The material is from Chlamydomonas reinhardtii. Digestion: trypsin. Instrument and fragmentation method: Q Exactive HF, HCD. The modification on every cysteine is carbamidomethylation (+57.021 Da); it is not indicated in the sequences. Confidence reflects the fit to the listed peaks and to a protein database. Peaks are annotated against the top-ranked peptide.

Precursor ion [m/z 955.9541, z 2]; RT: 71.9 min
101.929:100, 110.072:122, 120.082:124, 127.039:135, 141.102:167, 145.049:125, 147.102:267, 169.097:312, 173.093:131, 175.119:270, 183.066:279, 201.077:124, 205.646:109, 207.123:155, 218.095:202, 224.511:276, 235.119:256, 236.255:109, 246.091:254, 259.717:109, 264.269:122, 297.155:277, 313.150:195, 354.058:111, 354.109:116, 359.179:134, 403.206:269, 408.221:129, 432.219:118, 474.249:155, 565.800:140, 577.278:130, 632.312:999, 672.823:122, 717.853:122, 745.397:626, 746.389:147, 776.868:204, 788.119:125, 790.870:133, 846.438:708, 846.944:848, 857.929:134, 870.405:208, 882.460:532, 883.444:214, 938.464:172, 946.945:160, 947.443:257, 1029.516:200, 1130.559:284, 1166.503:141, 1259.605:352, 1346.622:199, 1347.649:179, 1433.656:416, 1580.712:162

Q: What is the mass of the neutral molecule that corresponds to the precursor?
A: 1909.894 Da, calculated as (m/z − 1.00728) × 2.

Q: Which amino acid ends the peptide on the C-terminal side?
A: R, arginine.

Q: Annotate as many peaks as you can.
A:
| m/z | ion |
|---|---|
| 175.12 | y1 |
| 403.21 | y4 |
| 474.25 | y5 |
| 632.31 | y7 |
| 745.40 | y8 |
| 882.46 | y9 |
| 1029.52 | y10 |
| 1130.56 | y11 |
| 1259.61 | y12 |
| 1346.62 | y13 |
| 1433.66 | y14 |
| 790.87 | y15^2+ |
| 173.09 | b2 |
| 1166.50 | b11 |
| 313.15 | b4-H2O |
| 946.95 | p-H2O^2+ |
| 947.44 | p-NH3^2+ |
| 110.07 | immonium H |
| 120.08 | immonium F |

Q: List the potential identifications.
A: ATGTFSSETFHIGTAGGNR
ID confidence: near certain

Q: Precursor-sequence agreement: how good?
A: The mass error is +0.9 ppm, as the calculated m/z is 955.9532.

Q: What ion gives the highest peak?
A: Peak at m/z 632.312, assigned y7: the last 7 residues (GTAGGNR), charge 1+.

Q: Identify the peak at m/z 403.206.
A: m/z 403.206 is identified as y4, representing the last 4 residues (GGNR), charge 1+.